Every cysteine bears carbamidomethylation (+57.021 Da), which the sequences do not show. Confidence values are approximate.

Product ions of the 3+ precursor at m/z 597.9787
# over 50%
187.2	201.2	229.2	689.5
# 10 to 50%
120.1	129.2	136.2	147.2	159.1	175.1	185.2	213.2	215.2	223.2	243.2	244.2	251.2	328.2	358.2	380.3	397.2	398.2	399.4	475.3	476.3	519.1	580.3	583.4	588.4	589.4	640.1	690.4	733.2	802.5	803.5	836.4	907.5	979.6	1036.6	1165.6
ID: DLVSVLEEANQHVNPK
Certainty: confident, 99%
Other candidates: none in contention
Modifications: none; Formula: C77H126N22O27; Calculated mass: 1790.9163 Da; Error: -1.1 ppm; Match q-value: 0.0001; Protein match: RNA helicase (A0A913XWY2); Location: 517-532; Residues whose order the peaks leave open: D1-L2, N10-V13
Assignments:
* 129.2 = y1-H2O
* 147.2 = y1
* 201.2 = a2
* 229.2 = b2
* 244.2 = y2
* 328.2 = b3
* 358.2 = y3
* 397.2 = b4-H2O
* 519.1 = y9^2
* 583.4 = y10^2
* 640.1 = y11^2
* 689.5 = y12^2
* 733.2 = y13^2
* 836.4 = y7
* 907.5 = y8
* 1036.6 = y9
* 1165.6 = y10

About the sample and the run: Sample from Exaiptasia diaphana. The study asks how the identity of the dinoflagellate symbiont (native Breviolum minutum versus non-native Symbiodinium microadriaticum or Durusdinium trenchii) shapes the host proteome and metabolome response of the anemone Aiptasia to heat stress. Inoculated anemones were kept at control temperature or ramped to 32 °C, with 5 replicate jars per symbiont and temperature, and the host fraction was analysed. Cleaved with trypsin. Fragment spectra were generated by HCD and measured on Orbitrap Fusion Lumos. Low-resolution MS/MS; allow 0.5 m/z on fragment masses.